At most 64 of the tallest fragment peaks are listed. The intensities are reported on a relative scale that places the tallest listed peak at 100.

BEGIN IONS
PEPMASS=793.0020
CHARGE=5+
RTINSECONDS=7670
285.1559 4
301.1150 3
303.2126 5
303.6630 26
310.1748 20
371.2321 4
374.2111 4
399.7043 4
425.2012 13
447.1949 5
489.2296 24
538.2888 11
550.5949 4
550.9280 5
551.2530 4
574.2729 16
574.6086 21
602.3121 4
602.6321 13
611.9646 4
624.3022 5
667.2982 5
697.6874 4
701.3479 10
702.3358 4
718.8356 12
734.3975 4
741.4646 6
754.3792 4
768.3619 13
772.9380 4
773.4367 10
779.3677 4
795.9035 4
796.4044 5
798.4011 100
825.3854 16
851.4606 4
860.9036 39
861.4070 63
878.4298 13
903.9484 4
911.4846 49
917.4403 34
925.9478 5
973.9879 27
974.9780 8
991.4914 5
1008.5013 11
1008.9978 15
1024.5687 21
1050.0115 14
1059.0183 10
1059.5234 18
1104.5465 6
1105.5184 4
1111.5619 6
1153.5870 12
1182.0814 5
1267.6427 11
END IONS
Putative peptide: VSDIHDAFREEHVNAILSTIGGFNANEILPYLDYK, fairly high, 90%
Mods: none
Elemental formula: C179H270N46O56
Calculated monoisotopic mass: 3959.9694 Da
Mass error: +1.1 ppm
Share of listed intensity explained: 75%
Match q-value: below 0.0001
Source protein: LD-carboxypeptidase (IGS65_006985, A0AAX1K178)
Residues: 63-97
Precursor neutral mass: 3959.974 Da
Stretches of unproven order: V1-D6, A7-H12, S18-A25, N26-E27, Y34-K35
Ion assignments: 798.40 -> y6, 861.41 -> b15^2 M+1, 911.48 -> y7, 860.90 -> b15^2, 917.44 -> b16^2, 973.99 -> b17^2, 489.23 -> internal PYLD, 1024.57 -> y8, 574.61 -> b15^3 M+1, 310.17 -> y2, 1059.52 -> b19-17^2, 574.27 -> b15^3, 825.39 -> b14^2, 1009.00 -> b18-17^2, 768.36 -> b13^2, 425.20 -> y3, 718.84 -> b12^2, 538.29 -> y4, 1008.50 -> b18-18^2, 1267.64 -> y10, 1059.02 -> b19-18^2, 701.35 -> y5, 447.19 -> internal FNAN, 550.93 -> b14^3 M+1, 667.30 -> b6, 550.59 -> b14^3, 611.96 -> b16^3, 285.16 -> internal VNA, 399.70 -> y6^2

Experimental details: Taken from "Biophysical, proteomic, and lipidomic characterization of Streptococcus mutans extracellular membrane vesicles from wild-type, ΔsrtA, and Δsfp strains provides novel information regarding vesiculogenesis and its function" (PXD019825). Sample organism: Streptococcus mutans serotype C. Sample details: material: cytoplasmic membrane; medium: Terleckyj defined medium; genotype: wild type. The digestion used trypsin. Recorded on Q Exactive HF.